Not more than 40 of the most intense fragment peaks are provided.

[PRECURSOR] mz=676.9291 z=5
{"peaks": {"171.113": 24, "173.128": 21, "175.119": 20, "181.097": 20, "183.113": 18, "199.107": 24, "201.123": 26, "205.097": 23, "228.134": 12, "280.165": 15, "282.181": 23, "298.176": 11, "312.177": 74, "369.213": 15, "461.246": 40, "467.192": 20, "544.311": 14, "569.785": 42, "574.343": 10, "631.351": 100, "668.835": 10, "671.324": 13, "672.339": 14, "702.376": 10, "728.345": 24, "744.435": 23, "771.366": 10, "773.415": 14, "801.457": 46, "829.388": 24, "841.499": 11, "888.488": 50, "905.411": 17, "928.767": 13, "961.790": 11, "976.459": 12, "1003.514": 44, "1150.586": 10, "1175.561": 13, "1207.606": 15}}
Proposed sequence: ISVPTVAIDGDRDGVDTGTAGHAAQFTGPFDHR (90%)
Mods: none
Formula: C145H222N44O50
Precursor error: -2.7 ppm
Share of listed intensity explained: 38%
Cleavages seen: 10 of 32
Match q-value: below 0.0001
Protein match: Hydrolase, alpha/beta fold family (SPO1499, Q5LTB5)
Position in protein: 235-267
Organism: Ruegeria pomeroyi
Precursor neutral mass: 3379.609 Da
Order taken from the database: I1-S2, V3-T5, A7-A23, A24-Q25, P29-D31
Marked peaks: {"a2": 173.128, "y1": 175.119, "b2-H2O": 183.113, "b2": 201.123, "y3-H2O^2": 205.097, "internal-VPT-H2O": 280.165, "b3-H2O": 282.181, "internal-VPT": 298.176, "y2": 312.177, "internal-PTVA": 369.213, "y5": 671.324, "y6": 728.345, "y7": 829.388, "y27^3": 928.767, "y28^3": 961.790, "y8": 976.459, "y10": 1175.561}
Probable second peptide in the scan: FGFDSGIGLGTQR/2 at m/z 677.84, with y4 461.246, b4 467.192, y6 631.351, y7 744.435, y8 801.457, y9 888.488, y10 1003.514, y11 1150.586, y12 1207.606

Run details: Species listed for the study: Alteromonas macleodii and Ruegeria pomeroyi DSS-3. Sample conditions: strain: DSS-3; material: cells; medium: acetate. The digest was prepared with trypsin. The instrument was Orbitrap Fusion.